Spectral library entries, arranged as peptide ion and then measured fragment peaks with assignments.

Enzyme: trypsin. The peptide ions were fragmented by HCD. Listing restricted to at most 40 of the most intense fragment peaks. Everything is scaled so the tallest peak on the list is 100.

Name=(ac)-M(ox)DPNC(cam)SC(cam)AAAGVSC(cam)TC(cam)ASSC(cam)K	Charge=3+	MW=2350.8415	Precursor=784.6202
m/e	rel. int.	Ion
162.058	10.4	a1
190.053	100.0	b1
212.103	9.6	int PN
241.082	5.5	b2-CH4SO
248.070	9.6	int C(cam)S
305.080	25.3	b2
307.143	10.6	y2
372.131	5.3	int PNC(cam)
394.175	18.2	y3
459.165	4.6	int PNC(cam)S
481.207	22.5	y4
530.695	16.1	y9++
533.173	6.6
552.249	10.7	y5
597.203	8.5
608.740	5.2	y11++
646.740	6.2
676.203	8.0	b5
712.275	15.4	y6
715.603	4.7
761.270	7.1
805.259	5.3
813.321	21.7	y7
876.295	10.1
889.326	6.7
947.335	7.7
973.352	24.7	y8
994.304	5.0	b8
1004.359	8.9
1024.388	22.5	y19++
1042.375	4.2	y9-H2O
1060.384	62.5	y9
1065.347	6.8	b9
1081.904	28.9	y20++
1103.423	7.0
1159.450	6.1	y10
1193.400	6.2	b11
1216.474	23.5	y11
1287.510	10.2	y12
1358.555	4.2	y13
Assignment confidence: almost certain, 99%